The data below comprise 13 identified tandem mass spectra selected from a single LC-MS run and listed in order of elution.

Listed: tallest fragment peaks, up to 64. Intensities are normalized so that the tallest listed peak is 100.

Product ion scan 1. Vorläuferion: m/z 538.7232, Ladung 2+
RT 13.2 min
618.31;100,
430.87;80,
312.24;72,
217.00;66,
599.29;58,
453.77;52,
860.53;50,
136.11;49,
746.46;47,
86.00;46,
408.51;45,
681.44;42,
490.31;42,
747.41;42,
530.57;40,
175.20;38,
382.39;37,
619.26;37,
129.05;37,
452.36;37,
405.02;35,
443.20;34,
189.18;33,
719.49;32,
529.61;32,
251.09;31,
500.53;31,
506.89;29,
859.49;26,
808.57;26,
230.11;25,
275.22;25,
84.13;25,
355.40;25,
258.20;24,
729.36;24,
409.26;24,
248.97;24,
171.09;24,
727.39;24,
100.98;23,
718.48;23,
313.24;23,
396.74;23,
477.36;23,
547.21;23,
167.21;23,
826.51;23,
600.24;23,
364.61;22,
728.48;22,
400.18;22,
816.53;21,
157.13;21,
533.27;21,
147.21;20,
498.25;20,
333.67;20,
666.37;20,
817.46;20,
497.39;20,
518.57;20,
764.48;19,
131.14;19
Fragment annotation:
147.21,y1
275.22,y2
477.36,y4
681.44,y6
248.97,b2
129.05,y1-H2O
258.20,y2-NH3
529.61,precursor-H2O++
Proposed peptides:
  M(ox)TM(ox)GFSDQK [highly likely, 90%]
Molecular formula: C43H69N11O17S2 | Calculated mass: 1075.4314 Da | Matched intensity: 11% | Species: Toxoplasma gondii | Observed mass: 1075.432 Da

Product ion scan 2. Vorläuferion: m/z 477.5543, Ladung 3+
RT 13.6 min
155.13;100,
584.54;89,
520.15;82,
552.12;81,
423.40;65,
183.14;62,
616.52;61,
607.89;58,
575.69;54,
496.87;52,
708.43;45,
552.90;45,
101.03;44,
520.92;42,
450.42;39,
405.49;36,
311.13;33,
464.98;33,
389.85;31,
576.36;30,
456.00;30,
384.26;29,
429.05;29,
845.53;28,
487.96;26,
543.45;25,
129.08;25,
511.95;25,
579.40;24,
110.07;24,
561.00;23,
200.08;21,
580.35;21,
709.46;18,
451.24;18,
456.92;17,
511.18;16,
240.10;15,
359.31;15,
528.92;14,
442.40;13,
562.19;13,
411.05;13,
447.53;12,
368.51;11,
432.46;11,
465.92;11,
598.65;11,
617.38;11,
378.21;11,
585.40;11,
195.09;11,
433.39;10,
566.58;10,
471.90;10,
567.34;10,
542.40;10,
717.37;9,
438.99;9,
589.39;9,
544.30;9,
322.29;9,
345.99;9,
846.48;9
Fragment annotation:
450.42,y3
579.40,y4
708.43,y5
845.53,y6
423.40,y6++
496.87,y7++
561.00,y8++
183.14,b2
311.13,b3
129.08,y1-H2O
155.13,a2
471.90,precursor-H2O+++
110.07,imm H
709.46,y5 isotope
846.48,y6 isotope
Proposed peptides:
  (pyro)-QAQQM(ox)HEEFRK [almost certain, 99%]
Molecular formula: C60H91N19O20S | Calculated mass: 1429.6408 Da | Matched intensity: 31% | Species: Toxoplasma gondii | Observed mass: 1429.641 Da

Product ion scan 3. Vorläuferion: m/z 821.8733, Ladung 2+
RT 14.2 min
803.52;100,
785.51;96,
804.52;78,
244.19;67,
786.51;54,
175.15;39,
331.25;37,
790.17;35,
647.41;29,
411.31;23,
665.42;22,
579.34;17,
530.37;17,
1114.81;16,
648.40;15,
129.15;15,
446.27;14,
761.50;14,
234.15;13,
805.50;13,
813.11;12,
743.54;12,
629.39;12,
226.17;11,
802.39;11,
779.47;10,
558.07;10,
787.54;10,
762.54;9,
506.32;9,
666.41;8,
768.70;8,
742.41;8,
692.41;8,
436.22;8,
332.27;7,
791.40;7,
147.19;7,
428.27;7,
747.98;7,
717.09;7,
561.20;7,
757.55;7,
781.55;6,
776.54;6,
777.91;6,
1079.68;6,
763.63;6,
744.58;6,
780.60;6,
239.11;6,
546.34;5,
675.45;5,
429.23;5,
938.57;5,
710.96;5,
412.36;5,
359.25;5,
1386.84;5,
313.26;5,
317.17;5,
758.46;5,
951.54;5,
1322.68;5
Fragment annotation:
147.19,y1
234.15,y2
436.22,y4
692.41,y6
938.57,y8
558.07,b5
951.54,b8
1079.68,b9
129.15,y1-H2O
331.25,y3-H2O
546.34,y5-H2O
239.11,b2-H2O
530.37,a5
813.11,precursor-H2O++
Proposed peptides:
  KQDEGM(ox)FVQQSDSK [highly likely, 90%]
Molecular formula: C67H107N19O27S | Calculated mass: 1641.7305 Da | Matched intensity: 15% | Species: Toxoplasma gondii | Observed mass: 1641.732 Da

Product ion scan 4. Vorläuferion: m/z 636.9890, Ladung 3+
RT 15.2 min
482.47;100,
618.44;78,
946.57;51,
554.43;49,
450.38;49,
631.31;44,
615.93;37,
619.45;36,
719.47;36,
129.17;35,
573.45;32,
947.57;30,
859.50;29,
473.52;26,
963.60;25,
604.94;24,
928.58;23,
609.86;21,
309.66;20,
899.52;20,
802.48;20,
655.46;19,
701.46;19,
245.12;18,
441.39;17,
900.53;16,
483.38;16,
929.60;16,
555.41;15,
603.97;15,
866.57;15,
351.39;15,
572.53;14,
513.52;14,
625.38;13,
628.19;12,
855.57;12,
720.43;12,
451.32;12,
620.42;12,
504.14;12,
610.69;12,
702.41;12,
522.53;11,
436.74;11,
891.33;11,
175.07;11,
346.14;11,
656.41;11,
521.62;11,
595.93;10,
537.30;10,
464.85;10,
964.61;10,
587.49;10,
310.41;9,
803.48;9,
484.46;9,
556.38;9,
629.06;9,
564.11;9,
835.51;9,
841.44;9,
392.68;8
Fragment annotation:
175.07,y1
450.38,y3
618.44,y5
719.47,y6
866.57,y7
963.60,y8
482.47,y8++
604.94,y11++
855.57,y16++
891.33,y17++
129.17,b3++
572.53,b6
701.46,b7
802.48,b8
859.50,b9
946.57,b10
522.53,b11++
928.58,b10-H2O
464.85,b10-H2O++
513.52,b11-H2O++
554.43,y10++ or b6-H2O
595.93,b12++ or y11-H2O++
631.31,precursor-H2O+++
451.32,y3 isotope
619.45,y5 isotope
720.43,y6 isotope
803.48,b8 isotope
929.60,b10-H2O isotope
947.57,b10 isotope
964.61,y8 isotope
Proposed peptides:
  KAGTTLETGSPM(ox)TPAM(ox)KR [almost certain, 99%]
Molecular formula: C78H137N23O28S2 | Calculated mass: 1907.9445 Da | Matched intensity: 62% | Species: Toxoplasma gondii | Observed mass: 1907.945 Da

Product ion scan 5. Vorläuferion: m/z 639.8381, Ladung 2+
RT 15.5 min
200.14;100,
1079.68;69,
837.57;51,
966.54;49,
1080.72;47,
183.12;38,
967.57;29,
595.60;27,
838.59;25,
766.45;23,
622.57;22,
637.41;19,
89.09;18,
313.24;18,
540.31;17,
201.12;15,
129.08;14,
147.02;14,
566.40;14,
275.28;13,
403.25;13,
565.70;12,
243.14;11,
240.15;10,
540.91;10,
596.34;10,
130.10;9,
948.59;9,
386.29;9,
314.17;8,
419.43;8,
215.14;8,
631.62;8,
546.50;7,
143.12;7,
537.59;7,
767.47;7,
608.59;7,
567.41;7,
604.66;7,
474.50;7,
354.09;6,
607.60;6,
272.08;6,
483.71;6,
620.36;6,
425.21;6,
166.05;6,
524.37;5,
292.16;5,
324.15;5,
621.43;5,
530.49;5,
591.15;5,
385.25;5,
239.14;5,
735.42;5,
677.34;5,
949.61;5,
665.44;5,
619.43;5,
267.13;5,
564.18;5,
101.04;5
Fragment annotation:
147.02,y1
275.28,y2
403.25,y3
566.40,y4
637.41,y5
766.45,y6
837.57,y7
419.43,y7++
966.54,y8
483.71,y8++
1079.68,y9
540.31,y9++
200.14,b2
313.24,b3
129.08,y1-H2O
385.25,y3-H2O
386.29,y3-NH3
619.43,y5-H2O
620.36,y5-NH3
948.59,y8-H2O
595.60,y10-H2O++
183.12,b2-NH3
425.21,b4-NH3
567.41,y4 isotope
767.47,y6 isotope
838.59,y7 isotope
949.61,y8-H2O isotope
967.57,y8 isotope
1080.72,y9 isotope
Proposed peptides:
  AQLEAEAYQKK [almost certain, 99%]
Molecular formula: C56H91N15O19 | Calculated mass: 1277.6616 Da | Matched intensity: 70% | Species: Toxoplasma gondii | Observed mass: 1277.662 Da

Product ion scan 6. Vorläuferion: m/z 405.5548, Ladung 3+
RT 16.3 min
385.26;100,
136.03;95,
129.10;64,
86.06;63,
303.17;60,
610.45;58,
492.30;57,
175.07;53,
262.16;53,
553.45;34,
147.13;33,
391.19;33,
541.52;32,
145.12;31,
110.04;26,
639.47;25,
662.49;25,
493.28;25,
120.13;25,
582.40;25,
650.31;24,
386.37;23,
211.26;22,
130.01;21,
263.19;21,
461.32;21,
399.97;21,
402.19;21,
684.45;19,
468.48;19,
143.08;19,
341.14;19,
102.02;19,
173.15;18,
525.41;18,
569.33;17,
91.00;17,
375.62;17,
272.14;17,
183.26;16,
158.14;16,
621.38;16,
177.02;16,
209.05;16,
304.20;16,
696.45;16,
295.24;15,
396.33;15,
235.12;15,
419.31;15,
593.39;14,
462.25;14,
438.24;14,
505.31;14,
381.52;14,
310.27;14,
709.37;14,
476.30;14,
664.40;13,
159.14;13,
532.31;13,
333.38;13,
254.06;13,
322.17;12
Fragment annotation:
175.07,y1
262.16,y2
391.19,y3
492.30,y4
303.17,y5++
662.49,y6
385.26,b3
553.45,b5
610.45,b6
158.14,y1-NH3
129.10,a1
86.06,imm L/I
386.37,b3 isotope
493.28,y4 isotope
Proposed peptides:
  RVEPAGLTESR [almost certain, 99%]
Molecular formula: C50H87N17O18 | Calculated mass: 1213.6415 Da | Matched intensity: 40% | Species: Toxoplasma gondii | Observed mass: 1213.643 Da

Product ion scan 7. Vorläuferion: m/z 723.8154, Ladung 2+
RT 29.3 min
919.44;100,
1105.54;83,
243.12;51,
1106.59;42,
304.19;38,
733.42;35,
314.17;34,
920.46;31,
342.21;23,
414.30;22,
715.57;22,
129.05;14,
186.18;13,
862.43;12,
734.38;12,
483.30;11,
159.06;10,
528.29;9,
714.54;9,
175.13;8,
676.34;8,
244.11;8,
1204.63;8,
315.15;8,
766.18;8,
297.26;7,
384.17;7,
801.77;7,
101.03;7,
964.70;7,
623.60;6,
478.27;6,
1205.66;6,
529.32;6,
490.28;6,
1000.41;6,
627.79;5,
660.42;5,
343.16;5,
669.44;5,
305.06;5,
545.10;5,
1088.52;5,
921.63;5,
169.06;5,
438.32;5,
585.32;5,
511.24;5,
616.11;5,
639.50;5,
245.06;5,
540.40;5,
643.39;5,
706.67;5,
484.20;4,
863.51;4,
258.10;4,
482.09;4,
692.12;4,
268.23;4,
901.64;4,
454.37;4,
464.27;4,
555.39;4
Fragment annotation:
175.13,y1
304.19,y2
490.28,y4
676.34,y6
733.42,y7
862.43,y8
919.44,y9
1105.54,y10
1204.63,y11
129.05,b2
243.12,b3
342.21,b4
528.29,b5
585.32,b6
1088.52,y10-NH3
511.24,b5-NH3
101.03,a2
314.17,a4
159.06,imm W
734.38,y7 isotope
863.51,y8 isotope
920.46,y9 isotope
1106.59,y10 isotope
1205.66,y11 isotope
Proposed peptides:
  GANVWGEGGEADER [almost certain, 99%]
Molecular formula: C59H87N19O24 | Calculated mass: 1445.6171 Da | Matched intensity: 68% | Species: Toxoplasma gondii | Observed mass: 1445.616 Da

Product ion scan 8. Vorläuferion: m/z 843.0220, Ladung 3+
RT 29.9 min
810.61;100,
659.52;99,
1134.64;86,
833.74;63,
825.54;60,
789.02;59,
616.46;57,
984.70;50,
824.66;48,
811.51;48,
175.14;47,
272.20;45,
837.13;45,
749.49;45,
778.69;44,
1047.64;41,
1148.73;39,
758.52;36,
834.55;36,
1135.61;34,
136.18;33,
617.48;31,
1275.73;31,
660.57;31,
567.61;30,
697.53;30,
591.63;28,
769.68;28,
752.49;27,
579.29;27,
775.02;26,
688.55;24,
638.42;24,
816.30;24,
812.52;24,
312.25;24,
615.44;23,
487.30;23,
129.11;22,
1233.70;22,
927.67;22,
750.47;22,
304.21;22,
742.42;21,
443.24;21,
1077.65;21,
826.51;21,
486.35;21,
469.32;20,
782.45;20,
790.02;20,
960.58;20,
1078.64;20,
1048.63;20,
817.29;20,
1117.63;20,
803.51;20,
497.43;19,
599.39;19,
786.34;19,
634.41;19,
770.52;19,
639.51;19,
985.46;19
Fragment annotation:
175.14,y1
634.41,y5
749.49,y6
1077.65,y9
1134.64,y10
1233.70,y11
487.30,y4-H2O
599.39,a6
486.35,b9++ or a5
688.55,b12-H2O++ or y12-H2O++
697.53,y12++ or b12++
1117.63,y10-NH3 or b10-NH3
837.13,precursor-H2O+++
136.18,imm Y
750.47,y6 isotope
1135.61,y10 isotope
Proposed peptides:
  GM(ox)HGDLNETYC(cam)VGDNVDEDSKR [highly likely, 90%]
Molecular formula: C100H155N31O42S2 | Calculated mass: 2526.0387 Da | Matched intensity: 24% | Species: Toxoplasma gondii | Observed mass: 2526.044 Da

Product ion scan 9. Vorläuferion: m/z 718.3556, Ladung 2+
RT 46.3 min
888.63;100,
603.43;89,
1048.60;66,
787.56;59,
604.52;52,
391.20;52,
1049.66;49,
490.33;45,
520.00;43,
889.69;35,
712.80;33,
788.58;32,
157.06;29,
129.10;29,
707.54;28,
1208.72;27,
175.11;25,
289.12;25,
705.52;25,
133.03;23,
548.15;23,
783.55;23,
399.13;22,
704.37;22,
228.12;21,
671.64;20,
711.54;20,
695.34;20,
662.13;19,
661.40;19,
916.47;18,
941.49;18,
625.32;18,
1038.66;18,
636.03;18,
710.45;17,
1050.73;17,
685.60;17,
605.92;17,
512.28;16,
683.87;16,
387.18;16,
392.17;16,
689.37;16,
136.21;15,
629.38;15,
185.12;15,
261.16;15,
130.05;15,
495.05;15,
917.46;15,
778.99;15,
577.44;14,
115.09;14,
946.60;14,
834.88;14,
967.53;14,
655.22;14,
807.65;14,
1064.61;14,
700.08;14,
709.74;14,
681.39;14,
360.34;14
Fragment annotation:
175.11,y1
391.20,y3
490.33,y4
603.43,y5
787.56,y7
888.63,y8
1048.60,y9
1208.72,y10
157.06,b2
228.12,b3
548.15,b5
946.60,b9
129.10,a2
360.34,a4
709.74,precursor-H2O++
392.17,y3 isotope
788.58,y7 isotope
889.69,y8 isotope
1049.66,y9 isotope
Proposed peptides:
  VGAC(cam)C(cam)TAILVTDR [almost certain, 99%]
Molecular formula: C58H102N18O20S2 | Calculated mass: 1434.6959 Da | Matched intensity: 46% | Species: Toxoplasma gondii | Observed mass: 1434.697 Da

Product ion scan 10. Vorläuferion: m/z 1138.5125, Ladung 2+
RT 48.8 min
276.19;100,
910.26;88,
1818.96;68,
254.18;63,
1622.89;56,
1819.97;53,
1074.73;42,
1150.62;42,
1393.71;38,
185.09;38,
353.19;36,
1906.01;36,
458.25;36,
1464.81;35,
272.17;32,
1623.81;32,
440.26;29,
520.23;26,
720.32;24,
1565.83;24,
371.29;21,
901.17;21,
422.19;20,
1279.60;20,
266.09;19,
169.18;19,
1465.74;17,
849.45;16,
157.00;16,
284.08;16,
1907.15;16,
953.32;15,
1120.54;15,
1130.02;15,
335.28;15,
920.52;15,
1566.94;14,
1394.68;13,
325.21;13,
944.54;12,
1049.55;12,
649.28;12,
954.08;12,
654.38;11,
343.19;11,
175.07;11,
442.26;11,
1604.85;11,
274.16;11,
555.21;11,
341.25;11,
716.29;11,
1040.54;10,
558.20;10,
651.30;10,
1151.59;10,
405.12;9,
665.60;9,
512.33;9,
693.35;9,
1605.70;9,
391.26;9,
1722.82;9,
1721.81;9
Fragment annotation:
175.07,y1
276.19,y2
391.26,y3
520.23,y4
649.28,y5
720.32,y6
849.45,y7
920.52,y8
1049.55,y9
1150.62,y10
1279.60,y11
1393.71,y12
1464.81,y13
1565.83,y14
1622.89,y15
1721.81,y16
1818.96,y17
910.26,y17++
1906.01,y18
185.09,b2
272.17,b3
371.29,b4
458.25,b5
555.21,b6
654.38,b7
1604.85,y15-H2O
901.17,y17-H2O++
944.54,y18-H2O++
254.18,b3-H2O
353.19,b4-H2O
440.26,b5-H2O
693.35,b8-H2O
343.19,a4
157.00,a2 or y1-H2O
1151.59,y10 isotope
1394.68,y12 isotope
1465.74,y13 isotope
1566.94,y14 isotope
1605.70,y15-H2O isotope
1623.81,y15 isotope
1722.82,y16 isotope
1819.97,y17 isotope
1907.15,y18 isotope
Proposed peptides:
  SPSVSPVGTANETEAEAEEDTR [almost certain, 99%]
Molecular formula: C91H146N26O42 | Calculated mass: 2275.0088 Da | Matched intensity: 79% | Species: Toxoplasma gondii | Observed mass: 2275.010 Da

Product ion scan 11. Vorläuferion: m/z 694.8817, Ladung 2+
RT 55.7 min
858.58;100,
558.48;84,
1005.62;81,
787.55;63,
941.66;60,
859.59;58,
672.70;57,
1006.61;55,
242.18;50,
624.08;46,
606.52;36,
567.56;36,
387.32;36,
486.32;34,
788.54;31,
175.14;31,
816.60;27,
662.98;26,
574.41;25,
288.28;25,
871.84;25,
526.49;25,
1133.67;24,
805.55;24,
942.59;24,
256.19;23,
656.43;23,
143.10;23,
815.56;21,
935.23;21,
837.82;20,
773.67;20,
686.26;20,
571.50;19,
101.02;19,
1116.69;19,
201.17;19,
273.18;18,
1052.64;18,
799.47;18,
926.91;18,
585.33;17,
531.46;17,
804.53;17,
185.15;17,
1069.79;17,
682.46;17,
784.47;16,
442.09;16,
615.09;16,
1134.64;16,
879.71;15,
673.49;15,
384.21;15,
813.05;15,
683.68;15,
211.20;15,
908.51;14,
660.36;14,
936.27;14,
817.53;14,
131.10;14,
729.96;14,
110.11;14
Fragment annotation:
175.14,y1
288.28,y2
387.32,y3
486.32,y4
672.70,y6
787.55,y7
858.58,y8
1005.62,y9
1133.67,y10
624.08,y11++
143.10,b2
256.19,b3
384.21,b4
531.46,b5
804.53,b8
574.41,a6
567.56,y10++ or y5-H2O
585.33,b6-NH3 or y5
788.54,y7 isotope
859.59,y8 isotope
1006.61,y9 isotope
1134.64,y10 isotope
Proposed peptides:
  AALQM(ox)ADSVVVLR [almost certain, 99%]
Molecular formula: C59H105N17O19S | Calculated mass: 1387.7493 Da | Matched intensity: 47% | Species: Toxoplasma gondii | Observed mass: 1387.749 Da

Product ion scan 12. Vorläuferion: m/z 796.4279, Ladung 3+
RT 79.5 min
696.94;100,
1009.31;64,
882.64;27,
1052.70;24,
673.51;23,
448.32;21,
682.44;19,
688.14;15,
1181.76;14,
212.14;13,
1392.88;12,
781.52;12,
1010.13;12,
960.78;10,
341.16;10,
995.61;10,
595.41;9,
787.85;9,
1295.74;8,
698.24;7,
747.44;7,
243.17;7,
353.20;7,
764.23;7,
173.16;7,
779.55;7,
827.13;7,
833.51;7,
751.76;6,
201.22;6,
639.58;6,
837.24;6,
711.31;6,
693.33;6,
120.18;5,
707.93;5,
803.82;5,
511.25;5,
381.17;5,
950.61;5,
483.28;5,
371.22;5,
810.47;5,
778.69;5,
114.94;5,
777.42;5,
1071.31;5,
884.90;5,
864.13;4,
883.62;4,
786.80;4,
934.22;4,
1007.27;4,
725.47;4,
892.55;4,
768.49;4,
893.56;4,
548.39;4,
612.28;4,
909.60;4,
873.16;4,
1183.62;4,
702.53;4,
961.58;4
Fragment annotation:
882.64,y9
995.61,y10
827.13,y17++
960.78,y20++
1009.31,y21++
673.51,y21+++
114.94,b2
243.17,b4
371.22,b6
1392.88,b17
873.16,b21++
353.20,b6-H2O
688.14,b17-H2O++
864.13,b21-H2O++
696.94,b17++ or y22+++
Proposed peptides:
  GGGAGAPPGIEALGSSLLAAPRPDAGK [highly likely, 90%]
Molecular formula: C103H171N31O34 | Calculated mass: 2386.2605 Da | Matched intensity: 47% | Species: Toxoplasma gondii | Observed mass: 2386.262 Da

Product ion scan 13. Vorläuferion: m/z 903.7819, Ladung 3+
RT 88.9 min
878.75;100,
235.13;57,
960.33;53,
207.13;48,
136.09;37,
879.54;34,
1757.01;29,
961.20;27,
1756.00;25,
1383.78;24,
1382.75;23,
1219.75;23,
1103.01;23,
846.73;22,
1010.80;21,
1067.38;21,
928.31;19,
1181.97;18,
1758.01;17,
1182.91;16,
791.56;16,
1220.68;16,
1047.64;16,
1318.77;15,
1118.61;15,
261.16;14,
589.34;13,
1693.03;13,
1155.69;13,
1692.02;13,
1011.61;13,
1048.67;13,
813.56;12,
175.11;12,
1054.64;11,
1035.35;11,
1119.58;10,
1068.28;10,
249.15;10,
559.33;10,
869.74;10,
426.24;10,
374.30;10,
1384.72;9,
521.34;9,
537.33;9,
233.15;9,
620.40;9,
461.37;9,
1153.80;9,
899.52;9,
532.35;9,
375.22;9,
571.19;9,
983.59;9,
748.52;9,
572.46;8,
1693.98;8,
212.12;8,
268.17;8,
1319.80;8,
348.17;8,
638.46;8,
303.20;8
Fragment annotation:
175.11,y1
303.20,y2
521.34,y4
813.56,y6
1047.64,y8
1118.61,y9
1219.75,y10
1382.75,y11
748.52,y12++
1756.00,y14
878.75,y14++
960.33,y15++
1010.80,y16++
1067.38,y17++
1103.01,y18++
1181.97,y20++
235.13,b2
348.17,b3
791.56,b8
869.74,y14-H2O++
559.33,b6-H2O
207.13,a2
136.09,imm Y
1048.67,y8 isotope
1119.58,y9 isotope
1220.68,y10 isotope
1383.78,y11 isotope
1757.01,y14 isotope
Proposed peptides:
  AYIGTALTYPYLYTASM(ox)YEAFKR [almost certain, 99%]
Molecular formula: C128H185N27O36S | Calculated mass: 2708.3196 Da | Matched intensity: 60% | Species: Toxoplasma gondii | Observed mass: 2708.324 Da

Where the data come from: The origin of the sample is Toxoplasma gondii. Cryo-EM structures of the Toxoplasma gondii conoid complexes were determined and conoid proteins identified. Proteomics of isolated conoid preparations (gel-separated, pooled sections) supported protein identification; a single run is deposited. Enzyme: trypsin. The spectra were recorded on Orbitrap Eclipse. Low-resolution MS/MS; allow 0.5 m/z on fragment masses.